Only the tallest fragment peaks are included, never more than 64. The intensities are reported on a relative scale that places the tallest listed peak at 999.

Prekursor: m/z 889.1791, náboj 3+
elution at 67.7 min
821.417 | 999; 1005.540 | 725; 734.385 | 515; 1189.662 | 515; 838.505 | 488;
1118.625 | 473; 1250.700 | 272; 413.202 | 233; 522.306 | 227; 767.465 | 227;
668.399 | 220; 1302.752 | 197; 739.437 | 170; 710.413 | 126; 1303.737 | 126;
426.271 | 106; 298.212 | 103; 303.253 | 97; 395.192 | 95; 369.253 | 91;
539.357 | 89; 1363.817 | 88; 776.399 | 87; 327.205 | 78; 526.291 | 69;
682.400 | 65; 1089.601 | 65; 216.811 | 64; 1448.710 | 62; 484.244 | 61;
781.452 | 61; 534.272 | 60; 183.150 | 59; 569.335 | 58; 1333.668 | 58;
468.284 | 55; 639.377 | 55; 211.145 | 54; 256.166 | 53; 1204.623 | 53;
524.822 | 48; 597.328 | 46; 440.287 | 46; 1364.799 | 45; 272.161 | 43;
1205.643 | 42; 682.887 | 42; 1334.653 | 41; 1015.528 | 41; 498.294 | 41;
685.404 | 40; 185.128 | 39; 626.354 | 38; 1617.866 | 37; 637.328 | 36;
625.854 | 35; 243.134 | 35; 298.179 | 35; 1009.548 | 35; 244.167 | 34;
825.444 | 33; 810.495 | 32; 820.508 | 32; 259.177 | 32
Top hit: no peptide assigned

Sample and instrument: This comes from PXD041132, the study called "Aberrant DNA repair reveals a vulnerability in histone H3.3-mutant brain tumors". organism=Homo sapiens. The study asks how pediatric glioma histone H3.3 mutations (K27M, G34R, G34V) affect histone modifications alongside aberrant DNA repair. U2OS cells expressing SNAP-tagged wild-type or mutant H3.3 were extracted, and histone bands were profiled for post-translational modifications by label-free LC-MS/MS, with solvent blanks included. Experimental condition: strain: U2OS; material: cells (histone gel bands from total extract). Digestion of the proteins employed trypsin. Fragmentation by HCD; spectra measured on Q Exactive HF.